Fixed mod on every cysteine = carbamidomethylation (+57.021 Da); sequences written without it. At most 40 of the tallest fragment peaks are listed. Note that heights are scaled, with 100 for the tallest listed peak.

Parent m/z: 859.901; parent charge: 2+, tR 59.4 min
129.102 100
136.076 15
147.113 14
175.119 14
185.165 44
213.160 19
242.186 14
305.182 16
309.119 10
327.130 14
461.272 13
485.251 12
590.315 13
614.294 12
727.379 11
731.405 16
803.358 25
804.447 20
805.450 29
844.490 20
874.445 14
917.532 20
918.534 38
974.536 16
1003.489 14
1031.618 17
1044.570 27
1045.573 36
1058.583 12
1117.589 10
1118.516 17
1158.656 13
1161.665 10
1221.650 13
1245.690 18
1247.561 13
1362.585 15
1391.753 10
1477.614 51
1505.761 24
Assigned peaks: 175.119 -> y1, 485.251 -> y3, 614.294 -> y4, 727.379 -> y5, 874.445 -> y6, 1003.489 -> y7, 1118.516 -> y8, 1247.561 -> y9, 1362.585 -> y10, 1477.614 -> y11, 803.358 -> y12++, 242.186 -> b2, 136.076 -> Imm-Y
Best match: LKDDEDEFLEFYR (0.99)
Mods: none | Chemical formula: C78H111N17O27 | Calculated mass: 1717.7835 Da | Intensity explained: 28% | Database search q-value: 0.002 | Source protein: Chaperone protein HtpG (htpG, A0AA86AMI3) | Termini: one end was not made by the enzyme | Order not fixed by the main ion series: F11-Y12

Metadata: The study covers Sulfurospirillum multivorans and Sulfurospirillum cavolei NBRC 109482. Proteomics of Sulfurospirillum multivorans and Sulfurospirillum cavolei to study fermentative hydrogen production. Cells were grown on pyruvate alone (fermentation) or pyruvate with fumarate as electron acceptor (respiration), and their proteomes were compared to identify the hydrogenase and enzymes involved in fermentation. Experimental condition: material: cells; extract: crude extract, short SDS gel cleanup. The protease used was trypsin. The peptide ions were fragmented by HCD; the mass spectrometer was Orbitrap Fusion.